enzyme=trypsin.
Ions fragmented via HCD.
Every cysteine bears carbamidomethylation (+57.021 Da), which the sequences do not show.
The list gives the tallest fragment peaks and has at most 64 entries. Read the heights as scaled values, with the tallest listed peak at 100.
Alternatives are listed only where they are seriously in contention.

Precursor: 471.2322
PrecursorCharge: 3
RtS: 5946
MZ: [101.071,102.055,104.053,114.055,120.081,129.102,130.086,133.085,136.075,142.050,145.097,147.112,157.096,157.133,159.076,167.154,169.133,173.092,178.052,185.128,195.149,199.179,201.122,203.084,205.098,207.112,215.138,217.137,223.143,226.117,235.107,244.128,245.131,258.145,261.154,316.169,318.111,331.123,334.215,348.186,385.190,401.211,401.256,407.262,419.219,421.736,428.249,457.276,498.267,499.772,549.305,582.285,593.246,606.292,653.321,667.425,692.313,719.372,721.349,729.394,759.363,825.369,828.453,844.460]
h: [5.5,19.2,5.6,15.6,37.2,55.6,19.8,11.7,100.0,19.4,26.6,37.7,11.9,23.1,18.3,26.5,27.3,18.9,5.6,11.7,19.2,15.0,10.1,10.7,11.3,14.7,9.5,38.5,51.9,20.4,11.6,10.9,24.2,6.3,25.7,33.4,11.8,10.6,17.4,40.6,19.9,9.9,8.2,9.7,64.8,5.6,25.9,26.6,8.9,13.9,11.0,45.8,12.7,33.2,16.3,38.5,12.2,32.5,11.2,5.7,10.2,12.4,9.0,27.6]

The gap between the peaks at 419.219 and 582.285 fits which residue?
A difference of 163.066 is observed; it matches tyrosine (Y), residue mass 163.063.

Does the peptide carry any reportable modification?
Negative.

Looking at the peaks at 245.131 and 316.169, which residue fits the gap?
The match is alanine (A): gap 71.038, residue mass 71.037.

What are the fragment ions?
y1 +K = 147.112, y2 +N = 261.154, y3 +S = 348.186, y4 +A = 419.219, y5 +Y = 582.285, y6 +A = 653.321, y8 +GD = 825.369, b2 +IM = 245.131, b3 +A = 316.169, b8 = 759.363, y1-18 = 129.102, y1-17 = 130.086, y2-17 = 244.128, y4-18 = 401.211, b5-18 = 498.267, a2 = 217.137, int. SAGD = 331.123, immonium M = 104.053, immonium Y = 136.075

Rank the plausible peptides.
{"IMAISAGDAYASNK": "99%"}

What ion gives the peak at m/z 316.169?
That peak, m/z 316.169, is b3: the first 3 residues (IMA), charge 1+.

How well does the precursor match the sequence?
Error in ppm: -4.6 (calculated m/z 471.2344).

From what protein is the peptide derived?
Plakophilin-2 (PKP2, Q99959), residues 822 to 835.

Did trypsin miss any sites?
No missed cleavages.